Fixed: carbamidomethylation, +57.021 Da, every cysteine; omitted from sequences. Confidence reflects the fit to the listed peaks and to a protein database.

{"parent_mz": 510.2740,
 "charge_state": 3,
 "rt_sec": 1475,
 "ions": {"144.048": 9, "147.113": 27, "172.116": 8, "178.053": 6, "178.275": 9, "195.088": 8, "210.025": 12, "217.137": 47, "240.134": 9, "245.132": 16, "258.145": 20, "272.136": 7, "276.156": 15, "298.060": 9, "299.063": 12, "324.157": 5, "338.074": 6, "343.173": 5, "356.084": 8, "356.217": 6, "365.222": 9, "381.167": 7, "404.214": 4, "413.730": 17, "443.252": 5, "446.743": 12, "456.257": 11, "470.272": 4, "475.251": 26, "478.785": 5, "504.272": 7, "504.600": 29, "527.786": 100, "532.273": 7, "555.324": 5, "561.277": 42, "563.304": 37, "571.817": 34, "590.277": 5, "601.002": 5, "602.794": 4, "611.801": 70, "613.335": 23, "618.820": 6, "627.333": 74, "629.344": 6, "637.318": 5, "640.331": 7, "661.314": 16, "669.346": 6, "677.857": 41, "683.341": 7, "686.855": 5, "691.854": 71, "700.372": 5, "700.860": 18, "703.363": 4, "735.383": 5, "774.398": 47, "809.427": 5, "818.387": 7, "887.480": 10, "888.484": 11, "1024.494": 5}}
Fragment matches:
147.113  y1+ +K
276.156  y2+ +E
404.214  y3+ +Q
475.251  y4+ +A
590.277  y5+ +D
703.363  y6+ +L
818.387  y7+ +D
629.344  y11++
686.855  y12++ +D
272.136  b2+ +RD
343.173  b3+ +A
456.257  b4+ +L
555.324  b5+ +V
356.217  b6++ +R
413.730  b7++ +D
470.272  b8++ +L
527.786  b9++ +D
563.304  b10++ +A
627.333  b11++ +Q
691.854  b12++ +E
258.145  y2-H2O+
677.857  y12-H2O++
809.427  b7-NH3+
618.820  b11-NH3++
683.341  b12-NH3++
504.272  p-H2O+++
504.600  p-NH3+++
Putative IDs:
1) RDALVRDLDAQEK: 99%
Molecular formula: C63H109N21O23; Theoretical neutral mass: 1527.8005 Da; Mass error: -0.2 ppm; Share of listed intensity explained: 51%; Cleavages seen: 12 of 12; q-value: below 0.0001

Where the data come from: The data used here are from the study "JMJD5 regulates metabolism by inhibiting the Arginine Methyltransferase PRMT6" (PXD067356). Species in the dataset: Homo sapiens and Mus musculus. The enzyme used for digestion was trypsin. Acquisition: HCD on Orbitrap Fusion Lumos.